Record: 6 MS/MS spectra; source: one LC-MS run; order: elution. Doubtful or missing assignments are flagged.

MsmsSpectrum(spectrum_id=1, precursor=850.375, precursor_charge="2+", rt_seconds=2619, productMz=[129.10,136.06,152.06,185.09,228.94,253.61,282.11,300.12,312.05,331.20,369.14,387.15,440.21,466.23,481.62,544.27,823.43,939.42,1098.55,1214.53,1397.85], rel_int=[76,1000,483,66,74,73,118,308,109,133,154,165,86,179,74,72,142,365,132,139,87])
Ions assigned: y3 at 331.20; y9 at 939.42; y12 at 1214.53; b2 at 185.09; b3 at 300.12; b4 at 387.15; y1-H2O at 129.10; b3-H2O at 282.11; b4-H2O at 369.14
Shortlist:
* PSDSVSSTPAATST(+79.97)PSK 50%
* PSDSVSSTPAATS(+79.97)TPSK 25%
* PSDSVSSTPAAT(+79.97)STPSK 10%
Neutral mass: 1698.735 Da

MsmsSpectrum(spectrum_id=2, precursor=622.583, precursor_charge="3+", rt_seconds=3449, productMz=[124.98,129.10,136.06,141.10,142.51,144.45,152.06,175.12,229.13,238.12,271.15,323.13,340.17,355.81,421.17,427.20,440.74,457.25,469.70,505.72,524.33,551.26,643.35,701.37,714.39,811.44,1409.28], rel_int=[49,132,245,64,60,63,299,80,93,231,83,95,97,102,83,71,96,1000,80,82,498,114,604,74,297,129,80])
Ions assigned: y1 at 175.12; y4 at 457.25; y4^2 at 229.13; y6 at 643.35; y7 at 714.39; y8 at 811.44; b2 at 271.15; y9-H3PO4^2 at 440.74; b3-H3PO4 at 340.17; b4-H3PO4 at 427.20
Shortlist:
* RNS(+79.97)SS(+79.97)PVS(+79.97)PASVPGQR 60%
* RNSS(+79.97)S(+79.97)PVS(+79.97)PASVPGQR 35%
Neutral mass: 1864.727 Da

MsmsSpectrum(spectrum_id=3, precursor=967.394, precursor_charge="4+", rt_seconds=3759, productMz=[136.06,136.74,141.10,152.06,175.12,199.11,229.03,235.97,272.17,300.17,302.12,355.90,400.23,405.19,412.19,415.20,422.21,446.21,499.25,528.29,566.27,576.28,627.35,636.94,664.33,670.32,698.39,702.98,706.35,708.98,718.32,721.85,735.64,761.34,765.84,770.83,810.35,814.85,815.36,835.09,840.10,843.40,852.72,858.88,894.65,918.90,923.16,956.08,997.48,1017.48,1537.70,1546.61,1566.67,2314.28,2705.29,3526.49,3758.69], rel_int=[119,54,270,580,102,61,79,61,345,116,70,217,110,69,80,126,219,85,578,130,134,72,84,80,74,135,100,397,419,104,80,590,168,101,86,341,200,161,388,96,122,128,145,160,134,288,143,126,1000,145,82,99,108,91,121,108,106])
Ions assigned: y1 at 175.12; y8 at 706.35; y9 at 843.40; y9^2 at 422.21; y11 at 997.48; y11^2 at 499.25; y16^2 at 770.83; b2 at 300.17; b3 at 415.20; y13-H3PO4^2 at 576.28; y16-H3PO4^2 at 721.85; b9-H3PO4 at 1017.48; a2 at 272.17; internal-TP at 199.11; internal-WD at 302.12
Shortlist:
* IWDPT(+79.97)PSHTPAGAAT(+79.97)PGRGDT(+79.97)PGHAT(+79.97)PGHGGATSSAR 30%
* IWDPTPSHT(+79.97)PAGAAT(+79.97)PGRGDT(+79.97)PGHAT(+79.97)PGHGGATSSAR 20%
* IWDPTPS(+79.97)HTPAGAAT(+79.97)PGRGDT(+79.97)PGHAT(+79.97)PGHGGATSSAR 20%
Neutral mass: 3865.547 Da

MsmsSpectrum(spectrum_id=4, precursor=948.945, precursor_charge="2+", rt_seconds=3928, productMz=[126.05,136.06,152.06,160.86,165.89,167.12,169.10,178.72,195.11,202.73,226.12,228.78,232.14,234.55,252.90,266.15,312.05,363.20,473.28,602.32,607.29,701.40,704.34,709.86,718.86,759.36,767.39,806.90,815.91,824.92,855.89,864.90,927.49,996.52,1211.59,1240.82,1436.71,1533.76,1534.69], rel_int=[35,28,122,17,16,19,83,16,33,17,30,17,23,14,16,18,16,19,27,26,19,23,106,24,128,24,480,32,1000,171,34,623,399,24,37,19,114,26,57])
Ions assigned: y2 at 232.14; y4 at 473.28; y5 at 602.32; y6 at 701.40; y8 at 927.49; y13 at 1534.69; y15^2 at 864.90; b2 at 169.10; b3 at 266.15; b4 at 363.20; y9-H3PO4 at 996.52; y11-H3PO4 at 1211.59; y13-H3PO4 at 1436.71; y13-H3PO4^2 at 718.86; y14-H3PO4 at 1533.76; y14-H3PO4^2 at 767.39; y15-H3PO4^2 at 815.91; y15-H2O^2 at 855.89; internal-PP-CO at 167.12; internal-PP at 195.11; internal-PQ at 226.12
Shortlist:
* PAPPPQSQS(+79.97)PEVEQLGR 90%
* PAPPPQS(+79.97)QSPEVEQLGR 10%
Explained intensity: 82%; Cleavages seen: 8 of 16; Neutral mass: 1895.875 Da

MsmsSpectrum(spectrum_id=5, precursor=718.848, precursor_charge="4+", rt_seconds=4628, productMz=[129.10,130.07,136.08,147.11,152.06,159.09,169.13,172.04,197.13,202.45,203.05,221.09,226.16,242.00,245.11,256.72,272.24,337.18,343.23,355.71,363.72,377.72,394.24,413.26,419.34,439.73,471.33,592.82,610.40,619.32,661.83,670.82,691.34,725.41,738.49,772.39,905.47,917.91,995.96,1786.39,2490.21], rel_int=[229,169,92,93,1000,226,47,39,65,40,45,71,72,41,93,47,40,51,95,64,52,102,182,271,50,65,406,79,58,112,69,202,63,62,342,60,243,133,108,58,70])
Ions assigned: y1 at 147.11; y4 at 471.33; y7 at 738.49; b2 at 226.16; b4 at 394.24; y1-H2O at 129.10; b8-H3PO4^2 at 377.72; imm(W) at 159.09
Shortlist:
* KPPAPPS(+79.97)PVQSQSPS(+79.97)TN(+0.98)WSPAVPVKK 35%
* KPPAPPS(+79.97)PVQSQSPSTNWS(+79.97)PAVPVKK picked at isotope +1 15%
* KPPAPPS(+79.97)PVQSQS(+79.97)PSTNWSPAVPVKK picked at isotope +1 10%
* KPPAPPS(+79.97)PVQSQ(+0.98)SPS(+79.97)TNWSPAVPVKK 10%
Neutral mass: 2871.363 Da

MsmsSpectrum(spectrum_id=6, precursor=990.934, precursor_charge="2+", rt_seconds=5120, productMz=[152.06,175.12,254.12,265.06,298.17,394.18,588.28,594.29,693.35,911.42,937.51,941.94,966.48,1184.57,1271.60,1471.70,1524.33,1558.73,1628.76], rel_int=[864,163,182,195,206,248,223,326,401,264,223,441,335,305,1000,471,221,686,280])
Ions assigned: y1 at 175.12; y7 at 693.35; y10 at 966.48; y12 at 1184.57; y13 at 1271.60; y15 at 1471.70; y16 at 1558.73; b2 at 265.06; b3-H3PO4 at 254.12; parent-H3PO4^2 at 941.94
Shortlist:
* S(+79.97)PSASSLSSMSSVASSVSSR 85%
Explained intensity: 59%; Cleavages seen: 8 of 19; Neutral mass: 1979.853 Da

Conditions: Sample: Homo sapiens. Enzyme used for proteolysis: trypsin. Instrument | Q Exactive.